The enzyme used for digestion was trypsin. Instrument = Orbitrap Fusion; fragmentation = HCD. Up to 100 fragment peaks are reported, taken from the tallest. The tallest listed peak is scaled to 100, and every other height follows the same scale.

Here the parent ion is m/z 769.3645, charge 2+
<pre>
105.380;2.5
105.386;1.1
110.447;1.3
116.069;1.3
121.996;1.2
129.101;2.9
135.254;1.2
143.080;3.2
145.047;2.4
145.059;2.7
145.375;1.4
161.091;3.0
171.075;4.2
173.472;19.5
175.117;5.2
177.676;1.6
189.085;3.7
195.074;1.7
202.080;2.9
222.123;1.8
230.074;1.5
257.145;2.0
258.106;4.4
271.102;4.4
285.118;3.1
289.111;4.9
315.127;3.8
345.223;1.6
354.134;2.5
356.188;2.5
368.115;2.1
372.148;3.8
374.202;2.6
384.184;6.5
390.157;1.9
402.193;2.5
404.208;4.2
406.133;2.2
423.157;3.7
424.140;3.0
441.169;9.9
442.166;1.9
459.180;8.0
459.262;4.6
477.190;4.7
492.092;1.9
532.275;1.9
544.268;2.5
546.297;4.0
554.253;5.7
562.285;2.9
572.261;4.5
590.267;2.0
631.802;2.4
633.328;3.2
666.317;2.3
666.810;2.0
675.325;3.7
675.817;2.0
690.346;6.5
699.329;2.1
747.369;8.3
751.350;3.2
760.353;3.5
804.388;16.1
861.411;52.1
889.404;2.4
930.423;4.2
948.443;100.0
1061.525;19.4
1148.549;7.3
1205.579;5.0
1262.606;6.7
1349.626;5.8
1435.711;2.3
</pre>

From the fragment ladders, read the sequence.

A neutral mass of 1536.714 Da follows from the precursor at m/z 769.3645 with charge 2+.

The y ions, taken from the C-terminus, build up from water plus a proton (19.018):
y1 175.117: +156.099 = R
y3 345.223: +170.106 = possibly A + V, or G + L/I (order not shown)
y(n) 459.262: +114.039 = a mass that would fit N, or G + G
y(n) 546.297: +87.035 = S
y(n) 633.328: +87.031 = S
y(n) 690.346: +57.018 = G
y(n) 747.369: +57.023 = G
y(n) 804.388: +57.019 = G
y(n) 861.411: +57.023 = G
y(n) 948.443: +87.032 = S
y(n) 1061.525: +113.082 = L/I
y(n) 1148.549: +87.024 = S
y(n) 1205.579: +57.030 = G
y(n) 1262.606: +57.027 = G
y(n) 1349.626: +87.020 = S
End of the y ladder to MH+: 188.10 = possibly S + T (order not shown)

b series | from N-terminus | start H+ (1.007):
b2 189.085: +188.078 = possibly G + M, or S + T (order not shown)
b(n) 390.157: +201.072 = possibly N + S (order not shown)
b(n) 477.190: +87.033 = S
b(n) 590.267: +113.077 = L/I

Putting the steps together: [188.078]SGGSLSGGGGSS[114.039][170.106]R. This is not a full sequence. Each L may be isoleucine.

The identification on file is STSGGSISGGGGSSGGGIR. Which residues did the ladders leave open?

188.078: ST, 188.080 by calculation
114.039: GG, 114.043 by calculation
170.106: GI, 170.106 by calculation
Whole peptide: calculated 1536.713 Da, measured 1536.714.

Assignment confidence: 99%
Assignments: int SG 145.059; a2 161.091; b2-H2O 171.075; y1 175.117; b2 189.085; int SGG 202.080; b3-H2O 258.106; int SGGS 289.111; b4-H2O 315.127; y3 345.223; b5-H2O 372.148; b5 390.157; b6-H2O 459.180; y5 459.262; b6 477.190; y6 546.297; b7-H2O 572.261; b7 590.267; y16 2+ 631.802; y7 633.328; y17-H2O 2+ 666.317; y17-NH3 2+ 666.810; y17 2+ 675.325; y8 690.346; y9 747.369; p-H2O 2+ 760.353; y10 804.388; y11 861.411; y12-H2O 930.423; y12 948.443; y13 1061.525; y14 1148.549; y15 1205.579; y16 1262.606; y17 1349.626